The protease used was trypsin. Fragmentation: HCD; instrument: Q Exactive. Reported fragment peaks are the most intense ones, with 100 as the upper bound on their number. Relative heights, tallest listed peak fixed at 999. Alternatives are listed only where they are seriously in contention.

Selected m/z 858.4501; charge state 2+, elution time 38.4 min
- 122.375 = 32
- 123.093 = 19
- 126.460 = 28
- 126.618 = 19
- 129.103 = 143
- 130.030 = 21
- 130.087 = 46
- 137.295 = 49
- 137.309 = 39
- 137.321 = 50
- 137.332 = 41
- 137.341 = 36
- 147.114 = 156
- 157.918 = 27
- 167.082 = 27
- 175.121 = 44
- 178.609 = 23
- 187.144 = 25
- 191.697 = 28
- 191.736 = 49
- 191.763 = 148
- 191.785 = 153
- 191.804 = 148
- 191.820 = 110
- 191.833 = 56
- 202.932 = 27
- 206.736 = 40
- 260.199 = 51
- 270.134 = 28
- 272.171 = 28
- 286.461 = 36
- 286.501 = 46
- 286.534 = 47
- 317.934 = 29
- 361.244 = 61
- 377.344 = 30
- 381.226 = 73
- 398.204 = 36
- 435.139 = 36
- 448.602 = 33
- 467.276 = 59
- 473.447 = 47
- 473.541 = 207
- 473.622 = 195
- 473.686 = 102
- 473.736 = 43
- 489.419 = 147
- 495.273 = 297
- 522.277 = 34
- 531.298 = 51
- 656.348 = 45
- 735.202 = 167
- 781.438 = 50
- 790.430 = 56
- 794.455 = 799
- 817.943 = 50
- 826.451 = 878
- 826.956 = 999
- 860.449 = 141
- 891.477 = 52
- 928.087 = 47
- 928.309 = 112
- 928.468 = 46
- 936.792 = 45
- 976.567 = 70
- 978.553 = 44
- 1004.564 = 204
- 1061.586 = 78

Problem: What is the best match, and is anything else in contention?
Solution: (pyro)-QLRNPPTTIGM(ox)M(ox)TLK
Posterior probability: 99%

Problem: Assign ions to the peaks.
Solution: 147.114 -> y1; 260.199 -> y2; 361.244 -> y3; 381.226 -> b3; 495.273 -> b4; 790.430 -> b7; 891.477 -> b8; 1004.564 -> b9; 1061.586 -> b10; 531.298 -> b10(2+); 129.103 -> y1-H2O; 130.087 -> y1-NH3; 467.276 -> a4; 976.567 -> a9; 826.451 -> parent-CH4SO(2+); 826.956 -> parent-CH4SO(2+) iso1

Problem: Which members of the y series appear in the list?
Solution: y1, y2 and y3.

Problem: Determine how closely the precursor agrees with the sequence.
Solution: theoretical_mz=858.4446; error=+6.4 ppm.